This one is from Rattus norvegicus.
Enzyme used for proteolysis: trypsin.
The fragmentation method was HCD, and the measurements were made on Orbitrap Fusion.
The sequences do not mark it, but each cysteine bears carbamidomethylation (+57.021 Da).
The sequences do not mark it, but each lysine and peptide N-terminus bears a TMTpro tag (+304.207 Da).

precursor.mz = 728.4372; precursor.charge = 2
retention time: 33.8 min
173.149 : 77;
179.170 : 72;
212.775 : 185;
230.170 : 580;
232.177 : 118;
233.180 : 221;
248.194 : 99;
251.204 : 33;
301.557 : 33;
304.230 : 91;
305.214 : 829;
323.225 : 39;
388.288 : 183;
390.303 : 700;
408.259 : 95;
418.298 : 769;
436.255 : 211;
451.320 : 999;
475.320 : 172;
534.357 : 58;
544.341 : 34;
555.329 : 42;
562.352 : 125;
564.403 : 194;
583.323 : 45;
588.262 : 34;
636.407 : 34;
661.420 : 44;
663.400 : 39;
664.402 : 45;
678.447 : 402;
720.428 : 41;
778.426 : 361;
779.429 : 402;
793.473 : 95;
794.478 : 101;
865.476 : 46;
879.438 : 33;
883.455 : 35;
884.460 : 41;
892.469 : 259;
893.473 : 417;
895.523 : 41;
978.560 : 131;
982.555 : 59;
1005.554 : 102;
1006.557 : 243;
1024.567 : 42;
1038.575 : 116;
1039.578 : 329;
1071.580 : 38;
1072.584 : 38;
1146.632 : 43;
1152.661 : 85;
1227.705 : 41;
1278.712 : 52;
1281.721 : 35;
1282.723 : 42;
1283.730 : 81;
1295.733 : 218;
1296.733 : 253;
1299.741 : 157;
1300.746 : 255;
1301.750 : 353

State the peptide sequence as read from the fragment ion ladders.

Precursor: m/z 728.4372; charge: 2+; neutral mass: 1454.860 Da.

y ions read from the C-terminal end; the starting point is water plus a proton (19.018):
y1 451.320: +432.302 = K(+304.21)
y2 564.403: +113.083 = L/I
y3 678.447: +114.044 = N
y4 793.473: +115.026 = D
y(n) 1038.575: +245.102 = a gap that fits M + N (order open)
How far from the last y ion to MH+? 417.29 = L/I with the terminal +304.21

Take a proton (1.007) as the start and read the b series from the N-terminus:
b1 418.298: +417.291 = L/I with the terminal +304.21
b2 475.320: +57.022 = G
b3 562.352: +87.032 = S
b4 663.400: +101.048 = T
b5 778.426: +115.026 = D
b6 892.469: +114.043 = N
b7 1005.554: +113.085 = L/I
From the last b ion to the whole peptide (MH+, less water): 432.30 = K(+304.21)

IGSTDNIK matches; calculated mass 1454.859 Da. Note that the steps do not separate L from I.

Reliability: very high, 99%
Fragment ions:
mz,ion
305.214,whole tag
390.303,a1+
418.298,b1+
451.320,y1+
475.320,b2+
534.357,a3+
544.341,b3-H2O+
562.352,b3+
564.403,y2+
661.420,y3-NH3+
663.400,b4+
678.447,y3+
778.426,b5+
793.473,y4+
892.469,b6+
1005.554,b7+
1038.575,y7+